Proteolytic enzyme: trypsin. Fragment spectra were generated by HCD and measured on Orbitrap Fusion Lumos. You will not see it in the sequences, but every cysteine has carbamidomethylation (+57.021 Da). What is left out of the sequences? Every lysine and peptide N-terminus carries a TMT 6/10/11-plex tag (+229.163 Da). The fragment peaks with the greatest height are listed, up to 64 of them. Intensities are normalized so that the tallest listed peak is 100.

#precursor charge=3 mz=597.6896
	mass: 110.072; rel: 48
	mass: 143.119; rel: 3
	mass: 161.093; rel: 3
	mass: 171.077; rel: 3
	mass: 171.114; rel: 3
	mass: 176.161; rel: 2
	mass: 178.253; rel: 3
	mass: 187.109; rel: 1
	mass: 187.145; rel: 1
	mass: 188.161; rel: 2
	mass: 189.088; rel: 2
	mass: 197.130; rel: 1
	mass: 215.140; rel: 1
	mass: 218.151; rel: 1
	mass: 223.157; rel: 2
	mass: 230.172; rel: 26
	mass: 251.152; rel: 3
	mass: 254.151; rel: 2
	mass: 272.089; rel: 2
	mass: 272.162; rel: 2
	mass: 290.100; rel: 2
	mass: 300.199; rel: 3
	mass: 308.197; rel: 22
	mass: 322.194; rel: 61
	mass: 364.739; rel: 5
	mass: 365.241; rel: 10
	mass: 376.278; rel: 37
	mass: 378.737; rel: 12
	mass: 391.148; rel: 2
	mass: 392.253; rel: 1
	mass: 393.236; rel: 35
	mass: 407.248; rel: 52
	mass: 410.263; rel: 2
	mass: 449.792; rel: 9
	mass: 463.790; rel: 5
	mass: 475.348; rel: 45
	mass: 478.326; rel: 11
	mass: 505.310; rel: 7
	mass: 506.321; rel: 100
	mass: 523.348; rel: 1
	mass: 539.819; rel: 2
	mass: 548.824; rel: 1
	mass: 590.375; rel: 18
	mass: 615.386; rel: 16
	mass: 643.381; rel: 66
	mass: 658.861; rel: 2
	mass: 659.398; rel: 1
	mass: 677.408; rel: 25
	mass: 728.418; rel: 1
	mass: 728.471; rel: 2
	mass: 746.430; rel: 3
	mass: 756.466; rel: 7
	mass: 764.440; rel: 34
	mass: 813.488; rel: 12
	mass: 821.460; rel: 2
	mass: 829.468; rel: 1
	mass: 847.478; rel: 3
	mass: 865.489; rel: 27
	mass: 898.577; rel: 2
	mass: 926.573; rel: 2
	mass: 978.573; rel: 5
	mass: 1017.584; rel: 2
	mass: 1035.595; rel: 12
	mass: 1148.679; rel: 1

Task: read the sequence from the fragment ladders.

For the precursor at m/z 597.6896 in charge state 3+, the neutral mass is 1790.047 Da.

y series, reading in from the C-terminus, initial value water plus a proton (19.018):
y1 376.278: +357.260 = K(+229.16)
y2 475.348: +99.070 = V
y3 590.375: +115.027 = D
y4 677.408: +87.033 = S
y5 764.440: +87.032 = S
y6 865.489: +101.049 = T
y7 978.573: +113.084 = L/I
y8 1035.595: +57.022 = G
y9 1148.679: +113.084 = L/I
MH+ exceeds the last y ion by 642.38, corresponding to an open gap

b-ion ladder, read starting at the N-terminus, from a single proton (1.007):
b1 393.236: +392.229 = Y with the terminal +229.16
b2 506.321: +113.085 = L/I
b3 643.381: +137.060 = H
b4 756.466: +113.085 = L/I
b5 813.488: +57.022 = G
b6 926.573: +113.085 = L/I

Match: YLHLGLTSSDVK, calculated mass 1790.034 Da. Telling L from I takes more than these masses.

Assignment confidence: near certain, 99%
Annotation: {"376.28": "y(1)", "475.35": "y(2)", "590.38": "y(3)", "677.41": "y(4)", "764.44": "y(5)", "865.49": "y(6)", "978.57": "y(7)", "1035.60": "y(8)", "1148.68": "y(9)", "393.24": "b(1)", "506.32": "b(2)", "643.38": "b(3)", "322.19": "b(3) 2+", "756.47": "b(4)", "378.74": "b(4) 2+", "813.49": "b(5)", "407.25": "b(5) 2+", "926.57": "b(6)", "463.79": "b(6) 2+", "658.86": "b(10) 2+", "659.40": "y(4)-H2O", "746.43": "y(5)-H2O", "847.48": "y(6)-H2O", "1017.58": "y(8)-H2O", "505.31": "b(7)-H2O 2+", "548.82": "b(8)-H2O 2+", "365.24": "a(1)", "478.33": "a(2)", "615.39": "a(3)", "728.47": "a(4)", "898.58": "a(6)", "143.12": "int. LG-CO", "161.09": "int. TS-CO", "171.08": "int. TS-H2O", "171.11": "int. LG", "187.15": "int. LT-CO", "189.09": "int. TS", "197.13": "int. LT-H2O", "215.14": "int. LT", "223.16": "int. LH-CO", "251.15": "int. LH", "254.15": "int. GLT-H2O", "272.09": "int. SSD-H2O", "272.16": "int. GLT", "290.10": "int. SSD", "391.15": "int. TSSD", "110.07": "Imm-H", "230.17": "whole tag"}